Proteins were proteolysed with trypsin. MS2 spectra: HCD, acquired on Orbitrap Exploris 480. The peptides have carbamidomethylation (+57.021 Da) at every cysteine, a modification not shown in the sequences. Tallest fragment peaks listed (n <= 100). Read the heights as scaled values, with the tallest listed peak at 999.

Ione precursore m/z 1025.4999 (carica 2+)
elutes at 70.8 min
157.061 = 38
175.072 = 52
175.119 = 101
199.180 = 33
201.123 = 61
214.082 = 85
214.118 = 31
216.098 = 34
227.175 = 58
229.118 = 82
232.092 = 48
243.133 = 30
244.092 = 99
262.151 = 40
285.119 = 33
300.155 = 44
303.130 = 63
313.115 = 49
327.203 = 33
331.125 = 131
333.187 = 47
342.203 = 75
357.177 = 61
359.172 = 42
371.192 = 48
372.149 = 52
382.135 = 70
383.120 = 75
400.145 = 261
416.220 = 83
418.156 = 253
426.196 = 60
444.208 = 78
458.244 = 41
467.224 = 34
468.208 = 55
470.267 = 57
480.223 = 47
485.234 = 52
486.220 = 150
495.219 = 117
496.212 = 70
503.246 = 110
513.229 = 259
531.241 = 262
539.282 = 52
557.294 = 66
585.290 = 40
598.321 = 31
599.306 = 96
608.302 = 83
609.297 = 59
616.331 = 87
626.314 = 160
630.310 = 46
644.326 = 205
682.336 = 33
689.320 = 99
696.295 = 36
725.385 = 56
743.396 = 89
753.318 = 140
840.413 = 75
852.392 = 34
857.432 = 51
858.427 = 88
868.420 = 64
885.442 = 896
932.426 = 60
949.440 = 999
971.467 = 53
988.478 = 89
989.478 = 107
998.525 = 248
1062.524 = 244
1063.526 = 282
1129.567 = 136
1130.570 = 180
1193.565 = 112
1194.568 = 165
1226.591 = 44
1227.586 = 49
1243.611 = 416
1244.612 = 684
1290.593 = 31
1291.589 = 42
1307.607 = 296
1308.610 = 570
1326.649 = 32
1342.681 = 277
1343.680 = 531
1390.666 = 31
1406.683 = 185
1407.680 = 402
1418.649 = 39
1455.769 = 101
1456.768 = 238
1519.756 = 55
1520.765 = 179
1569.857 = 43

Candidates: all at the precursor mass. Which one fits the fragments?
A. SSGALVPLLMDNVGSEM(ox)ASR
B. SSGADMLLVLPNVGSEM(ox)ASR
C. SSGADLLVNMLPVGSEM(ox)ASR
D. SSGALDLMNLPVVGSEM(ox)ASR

C: SSGADLLVNMLPVGSEM(ox)ASR.

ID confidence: 99%
Ion assignments: y1 = 175.119; y2 = 262.151; y3 = 333.187; y4 = 480.223; y6 = 696.295; y7 = 753.318; y8 = 852.392; y9 = 949.440; y10 = 1062.524; y11 = 1193.565; y12 = 1307.607; y13 = 1406.683; y14 = 1519.756; b2 = 175.072; b3 = 232.092; b4 = 303.130; b5 = 418.156; b6 = 531.241; b7 = 644.326; b8 = 743.396; b9 = 857.432; b10 = 988.478; y7-CH4SO = 689.320; y9-CH4SO = 885.442; y10-CH4SO = 998.525; y11-CH4SO = 1129.567; y12-CH4SO = 1243.611; y12-NH3 = 1290.593; y13-CH4SO = 1342.681; y14-CH4SO = 1455.769; b2-H2O = 157.061; b3-H2O = 214.082; b4-H2O = 285.119; b5-H2O = 400.145; b6-H2O = 513.229; b7-H2O = 626.314; b8-H2O = 725.385; b9-NH3 = 840.413; a6 = 503.246; a7 = 616.331; int(SGA) = 216.098; int(GAD) = 244.092; int(ADL) = 300.155; int(LVN) = 327.203; int(SGAD) = 331.125; int(DLL) = 342.203; int(GADL) = 357.177; int(NML) = 359.172; int(LVNM) = 458.244; b10 isotope = 989.478; y10 isotope = 1063.526; y11-CH4SO isotope = 1130.570; y11 isotope = 1194.568; y12-NH3 isotope = 1291.589